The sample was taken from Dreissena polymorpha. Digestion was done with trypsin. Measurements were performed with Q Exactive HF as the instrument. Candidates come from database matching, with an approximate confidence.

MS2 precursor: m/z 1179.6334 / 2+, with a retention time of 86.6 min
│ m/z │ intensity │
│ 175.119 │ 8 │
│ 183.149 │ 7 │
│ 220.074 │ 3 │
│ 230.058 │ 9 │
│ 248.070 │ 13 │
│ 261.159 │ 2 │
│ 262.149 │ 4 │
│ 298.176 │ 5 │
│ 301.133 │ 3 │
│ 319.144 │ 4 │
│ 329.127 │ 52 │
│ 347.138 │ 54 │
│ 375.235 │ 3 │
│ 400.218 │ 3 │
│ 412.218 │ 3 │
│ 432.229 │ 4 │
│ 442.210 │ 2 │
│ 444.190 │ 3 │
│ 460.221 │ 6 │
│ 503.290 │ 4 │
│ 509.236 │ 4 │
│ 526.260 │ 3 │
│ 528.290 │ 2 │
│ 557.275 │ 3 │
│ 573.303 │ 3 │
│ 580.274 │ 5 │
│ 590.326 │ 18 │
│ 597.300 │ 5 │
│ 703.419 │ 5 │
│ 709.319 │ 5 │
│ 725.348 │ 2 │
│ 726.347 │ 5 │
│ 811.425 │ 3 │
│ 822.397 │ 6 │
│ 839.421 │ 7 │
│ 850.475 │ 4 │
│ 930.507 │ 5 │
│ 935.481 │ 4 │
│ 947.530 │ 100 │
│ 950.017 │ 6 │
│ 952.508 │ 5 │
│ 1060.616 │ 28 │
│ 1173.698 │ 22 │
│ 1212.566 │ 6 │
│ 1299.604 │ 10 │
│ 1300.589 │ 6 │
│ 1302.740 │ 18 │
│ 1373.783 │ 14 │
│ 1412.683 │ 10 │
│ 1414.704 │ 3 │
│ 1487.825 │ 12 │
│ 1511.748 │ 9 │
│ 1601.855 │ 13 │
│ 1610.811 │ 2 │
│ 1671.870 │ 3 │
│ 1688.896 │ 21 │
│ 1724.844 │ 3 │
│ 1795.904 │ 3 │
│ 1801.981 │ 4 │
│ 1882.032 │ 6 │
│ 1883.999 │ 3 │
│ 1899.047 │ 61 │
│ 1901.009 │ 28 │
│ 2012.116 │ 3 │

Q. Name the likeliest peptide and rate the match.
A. C[Carbamidomethyl]SVLPLSNNAELLPFISQISR [high]

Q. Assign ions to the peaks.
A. 175.119: y1 | 220.074: a2 | 230.058: b2-H2O | 248.070: b2 | 261.159: int. FI | 262.149: y2 | 298.176: int. PLS | 319.144: a3 | 329.127: b3-H2O | 347.138: b3 | 375.235: y3 | 412.218: int. PLSN | 432.229: a4 | 442.210: b4-H2O | 460.221: b4 | 503.290: y4 | 526.260: int. PLSNN | 557.275: b5 | 573.303: y5-NH3 | 590.326: y5 | 597.300: int. PLSNNA | 850.475: y7 | 930.507: y8-NH3 | 947.530: y8 | 950.017: y17++ | 1060.616: y9 | 1173.698: y10 | 1302.740: y11 | 1373.783: y12 | 1487.825: y13 | 1601.855: y14 | 1671.870: y15-NH3 | 1688.896: y15 | 1801.981: y16 | 1899.047: y17 | 2012.116: y18

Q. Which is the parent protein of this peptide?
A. glycine--tRNA ligase (DPMN_058679, A0A9D4C2M6), residues 440 to 460 (other genes whose proteins hold it: 1).

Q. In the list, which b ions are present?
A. b2, b3, b4 and b5.